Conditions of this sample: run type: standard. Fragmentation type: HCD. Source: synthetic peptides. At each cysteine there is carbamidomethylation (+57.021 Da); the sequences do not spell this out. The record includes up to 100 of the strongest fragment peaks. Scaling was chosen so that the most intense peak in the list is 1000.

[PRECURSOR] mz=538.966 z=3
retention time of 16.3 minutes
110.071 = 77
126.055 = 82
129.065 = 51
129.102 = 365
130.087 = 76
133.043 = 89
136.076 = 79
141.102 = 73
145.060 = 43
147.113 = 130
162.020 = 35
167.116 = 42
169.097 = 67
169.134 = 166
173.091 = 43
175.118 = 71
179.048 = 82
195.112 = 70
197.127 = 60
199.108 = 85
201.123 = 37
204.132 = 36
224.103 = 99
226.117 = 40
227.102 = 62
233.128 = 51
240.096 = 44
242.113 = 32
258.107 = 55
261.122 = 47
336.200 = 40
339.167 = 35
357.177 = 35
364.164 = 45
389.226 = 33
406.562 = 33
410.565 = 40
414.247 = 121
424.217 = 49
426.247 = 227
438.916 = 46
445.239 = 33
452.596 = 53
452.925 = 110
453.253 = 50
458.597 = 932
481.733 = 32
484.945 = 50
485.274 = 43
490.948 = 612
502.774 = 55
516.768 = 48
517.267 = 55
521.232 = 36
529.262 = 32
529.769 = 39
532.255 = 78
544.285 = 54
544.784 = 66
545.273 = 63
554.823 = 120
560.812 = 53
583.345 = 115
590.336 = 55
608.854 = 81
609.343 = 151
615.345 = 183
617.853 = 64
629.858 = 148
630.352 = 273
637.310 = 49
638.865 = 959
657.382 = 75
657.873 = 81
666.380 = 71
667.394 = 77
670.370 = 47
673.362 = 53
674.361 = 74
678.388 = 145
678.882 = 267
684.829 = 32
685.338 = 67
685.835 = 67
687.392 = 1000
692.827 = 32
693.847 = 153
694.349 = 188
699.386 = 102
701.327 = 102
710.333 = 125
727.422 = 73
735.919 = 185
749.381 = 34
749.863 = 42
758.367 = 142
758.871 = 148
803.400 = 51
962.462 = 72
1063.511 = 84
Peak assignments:
175.118,y1
554.823,y10++
590.336,y11++
638.865,y12++
687.392,y13++
458.597,y13+++
735.919,y14++
490.948,y14+++
145.060,b2
242.113,b3
339.167,b4
629.858,y12-H2O++
630.352,y12-NH3++
678.388,y13-H2O++
678.882,y13-NH3++
224.103,b3-H2O
Possible peptides:
1) GSPPPAPSGSRVRPPR	90%
Chemical formula: C69H115N25O20
Matched intensity: 44%
Bond coverage: 6 of 15